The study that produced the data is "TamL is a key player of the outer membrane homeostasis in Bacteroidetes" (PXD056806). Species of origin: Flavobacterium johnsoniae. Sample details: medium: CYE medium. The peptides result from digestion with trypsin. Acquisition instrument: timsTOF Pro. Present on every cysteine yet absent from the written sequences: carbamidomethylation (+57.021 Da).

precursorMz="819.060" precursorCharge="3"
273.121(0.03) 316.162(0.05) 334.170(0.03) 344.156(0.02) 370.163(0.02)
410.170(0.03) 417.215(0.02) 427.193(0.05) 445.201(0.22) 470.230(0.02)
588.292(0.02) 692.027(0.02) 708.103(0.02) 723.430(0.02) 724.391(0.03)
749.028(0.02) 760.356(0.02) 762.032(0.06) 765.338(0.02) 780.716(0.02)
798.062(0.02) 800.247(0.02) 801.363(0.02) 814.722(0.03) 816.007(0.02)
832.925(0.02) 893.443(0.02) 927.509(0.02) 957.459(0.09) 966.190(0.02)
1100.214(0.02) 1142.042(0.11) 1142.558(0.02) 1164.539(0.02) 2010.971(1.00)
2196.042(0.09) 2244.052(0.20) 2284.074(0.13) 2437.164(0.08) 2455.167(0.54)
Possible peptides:
1. TASGQPGAEYWQNRADYQITAK (confidence 60%)
Observed mass: 2454.158 Da
Fragment annotation:
2010.971 y17
2455.167 precursor
445.201 b5
1142.042 y20^2
957.459 y16^2
2196.042 y19
427.193 b5-18
273.121 internal SGQ
765.338 b14-17^2
893.443 y14^2
344.156 internal ASGQ